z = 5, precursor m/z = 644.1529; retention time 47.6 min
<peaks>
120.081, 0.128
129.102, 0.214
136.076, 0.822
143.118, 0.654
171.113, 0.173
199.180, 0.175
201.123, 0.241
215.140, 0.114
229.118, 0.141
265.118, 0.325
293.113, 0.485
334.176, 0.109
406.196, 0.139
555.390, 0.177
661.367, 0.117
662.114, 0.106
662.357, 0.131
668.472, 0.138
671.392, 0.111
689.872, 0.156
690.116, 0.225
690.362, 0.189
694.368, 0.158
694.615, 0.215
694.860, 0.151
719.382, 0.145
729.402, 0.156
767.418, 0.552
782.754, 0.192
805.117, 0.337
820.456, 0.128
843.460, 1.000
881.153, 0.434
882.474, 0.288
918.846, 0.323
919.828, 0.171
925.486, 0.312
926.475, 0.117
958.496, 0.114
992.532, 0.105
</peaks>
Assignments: 129.102: y(1)-H2O; 136.076: imm Y; 143.118: a(2); 171.113: b(2); 201.123: int. LD-CO; 215.140: int. TL; 229.118: int. LD; 265.118: int. YE-CO; 293.113: int. YE; 334.176: b(3); 406.196: int. IYE; 671.392: y(12)(2+); 729.402: y(19)(3+); 767.418: y(20)(3+); 805.117: y(21)(3+); 843.460: y(22)(3+); 881.153: y(23)(3+); 918.846: y(24)(3+)
Suggested sequence: GIYELLDINDTLRDMITDRAPSVVLKQK (fairly confident, 90%)
Modifications: none; Molecular formula: C141H238N38O45S; Calculated monoisotopic mass: 3215.7224 Da; Share of listed intensity explained: 64%; Cleavages seen: 9 of 27; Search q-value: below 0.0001; Precursor neutral mass: 3215.728 Da; Order taken from the database: G1-I2, D10-I16, T17-K28

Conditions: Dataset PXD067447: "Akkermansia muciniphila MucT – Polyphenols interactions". Sample from Akkermansia muciniphila ATCC BAA-835. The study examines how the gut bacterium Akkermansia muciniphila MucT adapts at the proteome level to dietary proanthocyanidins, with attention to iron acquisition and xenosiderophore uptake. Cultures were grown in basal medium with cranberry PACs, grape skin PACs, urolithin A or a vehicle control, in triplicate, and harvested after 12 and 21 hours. Conditions of this sample: strain: MucT (ATCC BAA-835); material: cells; medium: basal medium; treatment: vehicle control; time: 21 h. Digested with trypsin. Instrument and fragmentation method: Orbitrap Exploris 480, HCD.